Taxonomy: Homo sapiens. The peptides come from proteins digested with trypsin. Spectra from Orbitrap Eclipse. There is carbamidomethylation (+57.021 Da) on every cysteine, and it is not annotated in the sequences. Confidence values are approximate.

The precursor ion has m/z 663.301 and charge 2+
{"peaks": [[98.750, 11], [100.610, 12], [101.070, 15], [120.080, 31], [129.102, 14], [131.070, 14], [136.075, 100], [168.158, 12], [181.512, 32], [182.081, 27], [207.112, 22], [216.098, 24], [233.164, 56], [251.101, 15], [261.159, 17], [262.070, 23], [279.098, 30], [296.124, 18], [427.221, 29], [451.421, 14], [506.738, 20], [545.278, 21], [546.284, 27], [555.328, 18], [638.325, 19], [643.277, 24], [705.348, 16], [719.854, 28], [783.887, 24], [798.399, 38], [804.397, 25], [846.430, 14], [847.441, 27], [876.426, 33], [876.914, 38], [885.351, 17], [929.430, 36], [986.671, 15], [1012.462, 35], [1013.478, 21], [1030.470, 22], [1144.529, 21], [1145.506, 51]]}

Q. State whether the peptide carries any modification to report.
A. Nope.

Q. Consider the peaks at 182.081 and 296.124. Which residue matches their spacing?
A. Observed difference: 114.043. Matching residue: asparagine (N). Residue mass: 114.043.

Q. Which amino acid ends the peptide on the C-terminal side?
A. Y, tyrosine.

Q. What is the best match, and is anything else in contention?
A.
  LFTAHNNMTNY (confidence 0.99)

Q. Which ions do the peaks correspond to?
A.
m/z 136.08: imm. Y
m/z 233.16: a2
m/z 798.40: b7
m/z 929.43: b8
m/z 1012.46: b9-H2O
m/z 120.08: imm. F
m/z 279.10: y2-NH3
m/z 182.08: y1
m/z 216.10: int(TN)
m/z 1030.47: b9
m/z 1144.53: b10
m/z 506.74: b9-H2O++
m/z 296.12: y2
m/z 261.16: b2

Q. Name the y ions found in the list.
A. y1 and y2.